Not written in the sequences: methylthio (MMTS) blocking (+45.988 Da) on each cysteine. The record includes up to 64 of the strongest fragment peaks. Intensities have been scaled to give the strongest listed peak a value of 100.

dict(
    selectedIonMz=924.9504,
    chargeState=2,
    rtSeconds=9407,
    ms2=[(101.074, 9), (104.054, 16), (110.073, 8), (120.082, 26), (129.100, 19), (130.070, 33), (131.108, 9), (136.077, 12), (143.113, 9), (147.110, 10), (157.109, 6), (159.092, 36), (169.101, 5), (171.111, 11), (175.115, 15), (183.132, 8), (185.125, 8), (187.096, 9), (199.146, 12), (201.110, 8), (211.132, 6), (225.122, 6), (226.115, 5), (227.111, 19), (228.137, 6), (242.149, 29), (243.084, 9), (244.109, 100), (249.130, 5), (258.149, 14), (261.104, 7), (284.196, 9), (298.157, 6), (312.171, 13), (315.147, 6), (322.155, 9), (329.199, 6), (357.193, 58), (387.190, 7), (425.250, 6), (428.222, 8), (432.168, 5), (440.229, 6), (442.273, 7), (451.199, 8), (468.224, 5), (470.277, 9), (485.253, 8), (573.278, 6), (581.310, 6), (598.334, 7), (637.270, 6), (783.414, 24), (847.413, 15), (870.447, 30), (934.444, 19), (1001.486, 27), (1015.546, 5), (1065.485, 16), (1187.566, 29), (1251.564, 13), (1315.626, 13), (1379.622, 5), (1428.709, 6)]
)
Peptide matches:
1. WGILQWMSPLWEM[+15.9949]R - 50%
2. WGILQWMSPIWEM[+15.9949]R - 50%
I/L variants: identical fragment masses.
Measured neutral mass: 1847.886 Da
Peaks accounted for for the first candidate:
* 104.054 = Imm-M
* 157.109 = y1-H2O
* 159.092 = Imm-W
* 244.109 = b2
* 284.196 = internal GIL
* 322.155 = y2
* 329.199 = a3
* 357.193 = b3
* 451.199 = y3
* 470.277 = b4
* 573.278 = y4-CH4SO
* 581.310 = b5-NH3
* 598.334 = b5
* 637.270 = y4
* 783.414 = y6-CH4SO
* 847.413 = y6
* 870.447 = y7-CH4SO
* 934.444 = y7
* 1001.486 = y8-CH4SO
* 1065.485 = y8
* 1187.566 = y9-CH4SO
* 1251.564 = y9
* 1315.626 = y10-CH4SO
* 1379.622 = y10
* 1428.709 = y11-CH4SO

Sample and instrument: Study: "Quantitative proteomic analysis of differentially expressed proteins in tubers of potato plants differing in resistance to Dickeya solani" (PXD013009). The origin of the sample is Solanum tuberosum. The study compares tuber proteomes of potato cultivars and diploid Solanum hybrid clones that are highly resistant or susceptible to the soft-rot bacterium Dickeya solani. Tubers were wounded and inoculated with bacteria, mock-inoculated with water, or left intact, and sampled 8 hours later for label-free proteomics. The sample: material: tuber tissue. Enzyme used for proteolysis: trypsin. The instrument used was Q Exactive.